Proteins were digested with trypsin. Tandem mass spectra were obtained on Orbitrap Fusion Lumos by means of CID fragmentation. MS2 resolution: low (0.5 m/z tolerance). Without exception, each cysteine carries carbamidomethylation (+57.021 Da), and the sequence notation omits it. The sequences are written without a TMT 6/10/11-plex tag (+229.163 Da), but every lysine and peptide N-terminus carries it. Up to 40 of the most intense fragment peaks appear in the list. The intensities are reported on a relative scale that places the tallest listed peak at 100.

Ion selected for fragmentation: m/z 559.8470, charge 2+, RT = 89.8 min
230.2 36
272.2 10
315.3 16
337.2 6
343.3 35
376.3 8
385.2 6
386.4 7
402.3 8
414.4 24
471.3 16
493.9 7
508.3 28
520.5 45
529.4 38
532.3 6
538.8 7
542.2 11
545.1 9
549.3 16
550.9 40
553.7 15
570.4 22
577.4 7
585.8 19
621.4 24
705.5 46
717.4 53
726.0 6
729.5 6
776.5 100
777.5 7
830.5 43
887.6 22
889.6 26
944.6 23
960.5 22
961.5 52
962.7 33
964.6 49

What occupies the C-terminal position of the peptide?
Arginine, R.

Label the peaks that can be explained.
y3-NH3 272.2 | a1 315.3 | b1 343.3 | y4-NH3 385.2 | a2 386.4 | y4 402.3 | b2 414.4 | b3 471.3 | y5-NH3 532.3 | y5 549.3 | precursor-H2O^2 550.9 | b4 570.4 | y7 705.5 | b5 717.4 | y8 776.5 | y8 iso1 777.5 | b6 830.5 | b7 887.6 | b8 944.6

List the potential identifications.
LAGVFLGGR 99%

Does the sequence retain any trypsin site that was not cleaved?
The peptide contains none.

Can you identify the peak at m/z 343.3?
m/z 343.3, ion b1, the first residue (L), charge 1+.

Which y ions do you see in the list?
y4, y5, y7 and y8.